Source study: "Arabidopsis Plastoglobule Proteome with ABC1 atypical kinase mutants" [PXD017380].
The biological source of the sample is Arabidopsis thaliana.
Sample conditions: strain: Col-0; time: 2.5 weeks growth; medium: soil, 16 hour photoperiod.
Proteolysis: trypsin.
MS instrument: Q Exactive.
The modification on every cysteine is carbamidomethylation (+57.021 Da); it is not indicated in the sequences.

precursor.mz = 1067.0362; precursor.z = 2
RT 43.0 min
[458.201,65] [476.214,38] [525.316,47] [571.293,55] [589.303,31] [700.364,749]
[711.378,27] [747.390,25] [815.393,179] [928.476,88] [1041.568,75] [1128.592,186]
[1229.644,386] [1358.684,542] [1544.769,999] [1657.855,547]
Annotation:
700.364	y6
815.393	y7
928.476	y8
1041.568	y9
1128.592	y10
1229.644	y11
1358.684	y12
1544.769	y13
1657.855	y14
476.214	b5
589.303	b6
571.293	b6-18
Interpretation: GM(ox)TGLLWETSLLDPEEGIR
How sure: very high, 99%
Modified residues: oxidation on M2; Precursor mass error: +5.6 ppm; Share of listed intensity explained: 96%; Bond coverage: 9 of 18; Observed mass: 2132.058 Da; Stretches of unproven order: G1-L5, P14-R19